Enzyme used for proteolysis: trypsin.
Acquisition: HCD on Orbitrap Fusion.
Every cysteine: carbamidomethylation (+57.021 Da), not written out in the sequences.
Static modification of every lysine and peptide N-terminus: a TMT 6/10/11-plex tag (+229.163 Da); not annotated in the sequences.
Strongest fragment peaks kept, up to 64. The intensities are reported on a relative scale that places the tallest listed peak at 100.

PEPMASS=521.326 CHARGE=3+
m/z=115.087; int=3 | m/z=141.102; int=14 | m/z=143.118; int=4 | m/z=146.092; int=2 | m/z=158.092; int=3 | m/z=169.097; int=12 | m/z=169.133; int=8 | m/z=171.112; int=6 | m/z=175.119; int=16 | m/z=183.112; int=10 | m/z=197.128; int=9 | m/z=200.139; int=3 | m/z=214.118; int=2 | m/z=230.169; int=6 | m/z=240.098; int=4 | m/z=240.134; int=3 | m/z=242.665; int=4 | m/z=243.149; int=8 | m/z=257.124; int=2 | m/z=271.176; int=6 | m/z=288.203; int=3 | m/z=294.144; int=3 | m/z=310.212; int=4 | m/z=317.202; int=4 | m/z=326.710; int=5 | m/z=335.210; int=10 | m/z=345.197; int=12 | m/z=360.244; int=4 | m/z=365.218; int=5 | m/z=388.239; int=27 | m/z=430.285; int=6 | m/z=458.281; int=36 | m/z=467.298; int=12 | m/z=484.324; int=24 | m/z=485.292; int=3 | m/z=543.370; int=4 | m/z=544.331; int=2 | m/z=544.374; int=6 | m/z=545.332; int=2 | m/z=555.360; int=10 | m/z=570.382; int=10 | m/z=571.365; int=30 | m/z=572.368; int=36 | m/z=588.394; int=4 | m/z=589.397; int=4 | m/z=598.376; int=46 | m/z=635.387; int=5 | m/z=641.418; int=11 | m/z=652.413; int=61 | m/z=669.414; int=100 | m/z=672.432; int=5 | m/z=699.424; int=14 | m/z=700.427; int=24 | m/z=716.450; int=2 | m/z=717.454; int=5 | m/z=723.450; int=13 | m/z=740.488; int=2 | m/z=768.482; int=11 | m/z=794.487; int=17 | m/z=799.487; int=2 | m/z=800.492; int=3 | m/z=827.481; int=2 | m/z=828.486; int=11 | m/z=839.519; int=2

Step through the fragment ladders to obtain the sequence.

The precursor has m/z 521.326 and charge 3+, which gives a neutral mass of 1560.956 Da.

Here is the y series, read from the C-terminus and starting from water plus a proton (19.018):
y1 175.119: +156.101 = R
y2 288.203: +113.084 = L/I
y4 484.324: +196.121 = a gap that could be P + V
y5 555.360: +71.036 = A
y6 652.413: +97.053 = P
y7 723.450: +71.037 = A
y8 794.487: +71.037 = A
Going from the last y ion to the whole peptide (MH+): 767.48 = an unresolved gap

b series, read from the N-terminus, beginning at a proton (1.007):
b1 317.202: +316.195 = S with the terminal +229.16
b2 388.239: +71.037 = A
b3 485.292: +97.053 = P
b4 598.376: +113.084 = L/I
b5 669.414: +71.038 = A
b6 768.482: +99.068 = V
b7 839.519: +71.037 = A

Partial sequence: SAPLAVAAPA[gap 196.121]LR. L = Leu or Ile.

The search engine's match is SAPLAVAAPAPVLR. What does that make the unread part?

196.121 Da is PV, whose residues add up to 196.121.
The peptide's calculated mass is 1560.955 Da.

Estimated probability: 99%
Marked peaks: int AP-CO = 141.10, int AV-CO = 143.12, y1-NH3 = 158.09, int AP = 169.10, int PV-CO = 169.13, int AV = 171.11, y1 = 175.12, int PV = 197.13, whole tag = 230.17, int AAP = 240.13, y4++ = 242.67, y2-NH3 = 271.18, y2 = 288.20, int PVL = 310.21, b1 = 317.20, y6++ = 326.71, a2 = 360.24, int PAPV = 365.22, b2 = 388.24, y4-NH3 = 467.30, y4 = 484.32, b3 = 485.29, y5 = 555.36, a4 = 570.38, b4 = 598.38, y6-NH3 = 635.39, a5 = 641.42, y6 = 652.41, b5 = 669.41, y7 = 723.45, a6 = 740.49, b6 = 768.48, y8 = 794.49, b7 = 839.52